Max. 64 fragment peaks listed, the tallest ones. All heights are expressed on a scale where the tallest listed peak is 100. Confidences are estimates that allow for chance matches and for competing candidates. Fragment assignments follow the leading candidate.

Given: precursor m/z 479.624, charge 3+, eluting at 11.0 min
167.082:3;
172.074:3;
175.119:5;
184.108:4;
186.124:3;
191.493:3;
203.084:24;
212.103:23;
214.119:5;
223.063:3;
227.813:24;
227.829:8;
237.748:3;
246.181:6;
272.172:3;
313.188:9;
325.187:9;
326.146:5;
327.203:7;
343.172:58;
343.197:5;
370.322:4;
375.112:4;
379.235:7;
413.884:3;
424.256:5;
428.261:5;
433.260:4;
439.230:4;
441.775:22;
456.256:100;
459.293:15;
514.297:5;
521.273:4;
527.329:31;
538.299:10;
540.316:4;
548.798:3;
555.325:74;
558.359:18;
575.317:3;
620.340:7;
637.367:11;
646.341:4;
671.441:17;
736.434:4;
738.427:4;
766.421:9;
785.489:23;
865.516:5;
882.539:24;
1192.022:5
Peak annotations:
- 184.108: internal PN-CO
- 186.124: internal VN-CO
- 212.103: internal PN
- 214.119: internal VN
- 246.181: y2
- 313.188: internal VNV
- 325.187: internal PNL
- 326.146: b3-NH3
- 327.203: internal NLV
- 343.172: b3
- 424.256: internal LVPN
- 428.261: a4
- 433.260: y8-NH3++
- 439.230: b4-NH3
- 441.775: y8++
- 456.256: b4
- 459.293: y4
- 527.329: a5
- 538.299: b5-NH3
- 555.325: b5
- 558.359: y5
- 637.367: b12-NH3++
- 671.441: y6
- 738.427: a7
- 766.421: b7
- 785.489: y7
- 865.516: y8-NH3
- 882.539: y8
Leading candidate: RADLVPNLVNVVK - 0.99
Modifications: none
Chemical formula: C64H113N19O18
Calculated monoisotopic mass: 1435.8511 Da
Intensity explained: 78%
Bond coverage: 8 of 12
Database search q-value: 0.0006
Observed mass: 1435.850 Da
Order not shown by the fragments: R1-D3, N10-V11, V12-K13

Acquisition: For digestion, trypsin was used. The mass spectrometer used for acquisition was Orbitrap Exploris 240.